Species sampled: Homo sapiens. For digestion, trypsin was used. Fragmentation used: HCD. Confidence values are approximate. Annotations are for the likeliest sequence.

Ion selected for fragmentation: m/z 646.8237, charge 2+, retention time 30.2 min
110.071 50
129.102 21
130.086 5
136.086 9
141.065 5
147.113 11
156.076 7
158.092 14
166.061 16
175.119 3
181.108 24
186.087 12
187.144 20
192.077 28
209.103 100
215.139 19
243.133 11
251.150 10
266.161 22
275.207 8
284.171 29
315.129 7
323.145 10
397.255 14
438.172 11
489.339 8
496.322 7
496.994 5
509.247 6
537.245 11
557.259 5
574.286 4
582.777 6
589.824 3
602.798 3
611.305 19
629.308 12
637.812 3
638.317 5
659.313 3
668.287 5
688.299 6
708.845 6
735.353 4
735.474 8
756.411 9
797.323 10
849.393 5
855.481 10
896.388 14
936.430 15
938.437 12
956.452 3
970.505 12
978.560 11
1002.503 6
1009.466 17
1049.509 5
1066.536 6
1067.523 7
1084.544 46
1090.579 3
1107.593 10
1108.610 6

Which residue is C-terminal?
K = lysine.

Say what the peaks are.
mz,ion
147.113,y1
284.171,y2
397.255,y3
496.322,y4
756.411,y6
855.481,y7
970.505,y8
1084.544,y9
611.305,y10 2+
209.103,b2
323.145,b3
438.172,b4
537.245,b5
668.287,b6
797.323,b7
896.388,b8
1009.466,b9
129.102,y1-H2O
130.086,y1-NH3
266.161,y2-H2O
1066.536,y9-H2O
1067.523,y9-NH3
602.798,y10-NH3 2+
181.108,a2
509.247,a5
637.812,precursor-H2O 2+
638.317,precursor-NH3 2+
251.150,internal-LH
110.071,Imm-H

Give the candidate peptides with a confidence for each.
{"AHNDVMEVLHK": "99%"}

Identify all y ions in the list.
y1, y2, y3, y4, y6, y7, y8, y9 and y10.

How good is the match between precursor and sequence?
A theoretical m/z of 646.8244 puts the error at -1.1 ppm.

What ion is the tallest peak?
mz=209.103; ion=b2; description=the first 2 residues (AH), charge 1+

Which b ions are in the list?
b2, b3, b4, b5, b6, b7, b8 and b9.